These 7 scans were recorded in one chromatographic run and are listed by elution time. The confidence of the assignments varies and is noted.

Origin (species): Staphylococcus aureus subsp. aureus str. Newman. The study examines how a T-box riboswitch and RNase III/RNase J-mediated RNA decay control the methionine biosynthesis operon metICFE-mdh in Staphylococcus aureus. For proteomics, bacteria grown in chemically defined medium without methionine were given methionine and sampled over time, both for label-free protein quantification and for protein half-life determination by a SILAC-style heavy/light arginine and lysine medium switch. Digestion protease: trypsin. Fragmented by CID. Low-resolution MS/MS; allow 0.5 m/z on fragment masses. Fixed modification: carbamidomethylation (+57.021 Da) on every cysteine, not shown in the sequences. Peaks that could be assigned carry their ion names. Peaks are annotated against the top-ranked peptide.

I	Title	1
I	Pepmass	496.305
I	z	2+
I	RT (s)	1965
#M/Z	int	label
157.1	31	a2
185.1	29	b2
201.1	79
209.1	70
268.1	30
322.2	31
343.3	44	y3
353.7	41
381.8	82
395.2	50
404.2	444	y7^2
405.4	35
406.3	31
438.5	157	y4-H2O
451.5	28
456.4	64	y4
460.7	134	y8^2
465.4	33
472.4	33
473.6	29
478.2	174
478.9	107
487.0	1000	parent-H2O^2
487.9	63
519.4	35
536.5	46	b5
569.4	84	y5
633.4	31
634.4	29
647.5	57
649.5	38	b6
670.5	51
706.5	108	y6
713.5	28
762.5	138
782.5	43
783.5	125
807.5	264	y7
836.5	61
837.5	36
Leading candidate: AITHILTSK[Label:13C(6)15N(2)]
How sure: 99%
Runners-up: none

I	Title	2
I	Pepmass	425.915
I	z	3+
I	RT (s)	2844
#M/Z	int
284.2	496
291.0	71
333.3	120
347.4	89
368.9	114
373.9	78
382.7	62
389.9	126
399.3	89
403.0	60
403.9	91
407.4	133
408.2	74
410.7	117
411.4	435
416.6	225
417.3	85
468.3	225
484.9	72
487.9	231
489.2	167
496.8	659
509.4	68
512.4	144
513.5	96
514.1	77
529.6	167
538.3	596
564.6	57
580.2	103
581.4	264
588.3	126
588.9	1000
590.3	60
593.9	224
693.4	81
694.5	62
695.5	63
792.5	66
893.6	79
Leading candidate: no confident match

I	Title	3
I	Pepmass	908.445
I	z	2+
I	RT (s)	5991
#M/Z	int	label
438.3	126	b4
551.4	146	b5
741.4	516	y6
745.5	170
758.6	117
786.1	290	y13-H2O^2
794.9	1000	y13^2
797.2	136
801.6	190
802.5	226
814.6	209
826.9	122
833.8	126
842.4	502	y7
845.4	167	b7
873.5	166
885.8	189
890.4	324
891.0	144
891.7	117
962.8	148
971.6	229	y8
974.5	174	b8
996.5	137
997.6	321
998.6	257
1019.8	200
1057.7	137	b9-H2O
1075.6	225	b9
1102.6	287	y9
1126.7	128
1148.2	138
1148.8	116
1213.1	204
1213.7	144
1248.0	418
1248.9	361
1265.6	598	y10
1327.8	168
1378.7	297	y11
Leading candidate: INPIIYMETPTEDR[Label:13C(6)15N(4)]N
How sure: 99%
Runners-up: none

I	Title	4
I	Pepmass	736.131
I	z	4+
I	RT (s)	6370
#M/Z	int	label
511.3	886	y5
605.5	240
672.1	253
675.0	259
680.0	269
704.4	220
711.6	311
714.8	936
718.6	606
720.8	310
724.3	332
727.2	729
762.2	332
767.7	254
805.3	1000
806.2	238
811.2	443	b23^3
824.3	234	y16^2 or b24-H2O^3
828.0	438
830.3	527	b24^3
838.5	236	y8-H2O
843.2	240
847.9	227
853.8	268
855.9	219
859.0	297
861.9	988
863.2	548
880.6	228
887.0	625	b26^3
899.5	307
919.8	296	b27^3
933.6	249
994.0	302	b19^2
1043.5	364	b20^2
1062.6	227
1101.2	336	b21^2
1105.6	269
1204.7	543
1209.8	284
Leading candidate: AGVITFNLQDVHPHDVATAVDTEGVAVR[Label:13C(6)15N(4)]
How sure: 70%
Runners-up: anything else [30%]

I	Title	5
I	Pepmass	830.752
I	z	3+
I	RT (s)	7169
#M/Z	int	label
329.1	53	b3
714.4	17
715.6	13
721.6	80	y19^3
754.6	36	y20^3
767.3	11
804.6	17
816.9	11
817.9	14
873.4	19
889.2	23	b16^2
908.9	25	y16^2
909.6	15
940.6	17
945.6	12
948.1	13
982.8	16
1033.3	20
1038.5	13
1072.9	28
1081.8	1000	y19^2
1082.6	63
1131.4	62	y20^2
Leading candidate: NDVPTFAICHGPQILIDTDDLK[Label:13C(6)15N(2)]
How sure: 90%
Runners-up: none

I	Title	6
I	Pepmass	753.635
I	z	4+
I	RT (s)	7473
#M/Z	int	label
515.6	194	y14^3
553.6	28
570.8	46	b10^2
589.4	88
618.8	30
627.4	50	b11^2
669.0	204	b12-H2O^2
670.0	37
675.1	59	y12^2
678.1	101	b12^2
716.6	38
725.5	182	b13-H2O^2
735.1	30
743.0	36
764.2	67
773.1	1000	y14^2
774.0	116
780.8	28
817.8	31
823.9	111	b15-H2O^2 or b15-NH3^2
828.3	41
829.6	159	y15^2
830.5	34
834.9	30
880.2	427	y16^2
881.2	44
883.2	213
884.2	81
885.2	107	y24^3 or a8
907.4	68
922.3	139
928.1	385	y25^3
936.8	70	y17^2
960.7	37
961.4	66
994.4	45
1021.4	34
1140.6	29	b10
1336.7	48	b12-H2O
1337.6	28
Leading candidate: MVEGLMHDLNITIPVAIHLDHGSSFEK[Label:13C(6)15N(2)]
How sure: 90%
Runners-up: none

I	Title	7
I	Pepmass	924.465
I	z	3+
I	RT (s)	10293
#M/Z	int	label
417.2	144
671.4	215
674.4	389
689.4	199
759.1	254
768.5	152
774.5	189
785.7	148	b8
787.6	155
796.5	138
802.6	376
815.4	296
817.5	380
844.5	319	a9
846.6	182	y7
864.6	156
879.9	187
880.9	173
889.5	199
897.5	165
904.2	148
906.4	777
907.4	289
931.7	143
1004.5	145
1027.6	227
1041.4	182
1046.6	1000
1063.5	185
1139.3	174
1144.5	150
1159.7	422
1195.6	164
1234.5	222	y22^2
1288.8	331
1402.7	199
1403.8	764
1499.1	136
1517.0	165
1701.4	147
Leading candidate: GFVPASLISTDFIEDFSVFDGQTIR[Label:13C(6)15N(4)]
How sure: 25%
Runners-up: anything else [75%]